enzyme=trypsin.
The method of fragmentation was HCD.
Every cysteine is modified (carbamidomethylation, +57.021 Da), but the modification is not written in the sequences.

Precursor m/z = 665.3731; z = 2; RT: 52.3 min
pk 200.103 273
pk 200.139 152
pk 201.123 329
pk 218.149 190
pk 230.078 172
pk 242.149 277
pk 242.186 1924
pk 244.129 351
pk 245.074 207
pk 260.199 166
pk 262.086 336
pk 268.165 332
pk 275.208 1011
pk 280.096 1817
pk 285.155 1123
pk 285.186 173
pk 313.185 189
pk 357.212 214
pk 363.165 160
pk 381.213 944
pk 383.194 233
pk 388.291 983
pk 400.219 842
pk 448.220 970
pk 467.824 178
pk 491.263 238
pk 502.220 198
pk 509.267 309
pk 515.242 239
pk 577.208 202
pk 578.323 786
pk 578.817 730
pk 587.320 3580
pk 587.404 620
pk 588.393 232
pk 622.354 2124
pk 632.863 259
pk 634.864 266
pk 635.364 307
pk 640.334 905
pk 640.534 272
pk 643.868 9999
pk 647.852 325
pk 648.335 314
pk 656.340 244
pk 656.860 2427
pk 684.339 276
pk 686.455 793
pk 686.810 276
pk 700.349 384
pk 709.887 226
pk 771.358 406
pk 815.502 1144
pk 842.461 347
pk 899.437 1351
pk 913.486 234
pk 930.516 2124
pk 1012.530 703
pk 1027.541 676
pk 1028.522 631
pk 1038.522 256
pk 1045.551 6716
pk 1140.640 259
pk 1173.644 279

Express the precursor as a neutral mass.
The m/z less the proton mass (1.00728), all multiplied by 2, is 1328.732 Da.

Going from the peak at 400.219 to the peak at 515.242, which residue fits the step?
That is a gap of 115.023, so it matches aspartate (D) (residue mass 115.027).

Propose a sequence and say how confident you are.
  [Carbamyl]-LKDDEVAQLKK (very high)

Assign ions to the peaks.
int. AQ (200.103) | int. QL (242.149) | int. LK (242.186) | int. KD (244.129) | int. DE (245.074) | b2-NH3 (268.165) | y2 (275.208) | int. AQL (313.185) | b3-NH3 (383.194) | y3 (388.291) | b3 (400.219) | b4 (515.242) | y10-H2O²⁺ (578.323) | y10-NH3²⁺ (578.817) | y10²⁺ (587.320) | p-NH3²⁺ (656.860) | y6 (686.455) | y7 (815.502) | y8 (930.516) | y9-H2O (1027.541) | y9-NH3 (1028.522) | y9 (1045.551) | y10 (1173.644)

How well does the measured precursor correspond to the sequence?
The error is +1.3 ppm, given a calculated m/z of 665.3723.

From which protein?
L-lactate dehydrogenase B chain (LDHB, P07195), residues 309 to 319.